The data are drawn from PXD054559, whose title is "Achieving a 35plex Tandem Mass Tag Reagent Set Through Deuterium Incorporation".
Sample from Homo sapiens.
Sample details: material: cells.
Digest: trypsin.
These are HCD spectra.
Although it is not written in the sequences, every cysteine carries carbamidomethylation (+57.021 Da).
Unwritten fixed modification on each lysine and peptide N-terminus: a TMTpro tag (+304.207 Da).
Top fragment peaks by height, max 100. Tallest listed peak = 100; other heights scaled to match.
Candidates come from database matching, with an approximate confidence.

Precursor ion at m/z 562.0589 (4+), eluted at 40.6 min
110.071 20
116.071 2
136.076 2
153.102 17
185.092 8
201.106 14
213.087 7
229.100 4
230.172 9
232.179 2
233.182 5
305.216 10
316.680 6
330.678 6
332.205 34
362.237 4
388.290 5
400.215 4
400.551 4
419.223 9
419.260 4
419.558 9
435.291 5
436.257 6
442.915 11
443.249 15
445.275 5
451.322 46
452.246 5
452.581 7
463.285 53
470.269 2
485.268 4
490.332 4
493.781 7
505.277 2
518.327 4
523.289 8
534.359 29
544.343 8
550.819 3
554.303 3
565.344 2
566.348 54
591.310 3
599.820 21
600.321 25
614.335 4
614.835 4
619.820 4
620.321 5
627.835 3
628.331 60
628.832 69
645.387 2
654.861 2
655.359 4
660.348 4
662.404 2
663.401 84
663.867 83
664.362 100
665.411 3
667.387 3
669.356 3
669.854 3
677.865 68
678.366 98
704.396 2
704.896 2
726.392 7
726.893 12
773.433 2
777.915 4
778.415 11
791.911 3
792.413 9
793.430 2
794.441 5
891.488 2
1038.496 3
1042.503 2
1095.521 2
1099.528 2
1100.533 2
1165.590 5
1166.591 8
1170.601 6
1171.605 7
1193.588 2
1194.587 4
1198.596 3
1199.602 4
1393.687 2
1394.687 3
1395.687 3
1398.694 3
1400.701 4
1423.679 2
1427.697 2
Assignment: MSHLGRPDGVPMPDK
Probability: 99%
Modifications: only the fixed ones | Share of listed intensity explained: 57% | Measured neutral mass: 2244.206 Da | Specificity: one end was not made by the enzyme | Order not shown by the fragments: G5-R6, P7-D8
Fragment assignments: y1 451.322 | y2 566.348 | y3 663.401 | y3^2 332.205 | y4 794.441 | y5 891.488 | b1 436.257 | b2 523.289 | b3 660.348 | b3^2 330.678 | b4 773.433 | b6^2 493.781 | b8^2 599.820 | b8^3 400.215 | b9^2 628.331 | b9^3 419.223 | b10^2 677.865 | b10^3 452.246 | b11^2 726.392 | b12^2 791.911 | y3-H2O 645.387 | b2-H2O 505.277 | b6-NH3^2 485.268 | b8-NH3^2 591.310 | b9-NH3^2 619.820 | b10-NH3^2 669.356 | immonium H 110.071 | cleaved tag 305.216 | b8^3 iso1 400.551 | b9^3 iso1 419.558 | b10^3 iso1 452.581 | b8^2 iso1 600.321 | b9-NH3^2 iso1 620.321 | b9^2 iso1 628.832 | b10-NH3^2 iso1 669.854 | b10^2 iso1 678.366 | b11^2 iso1 726.893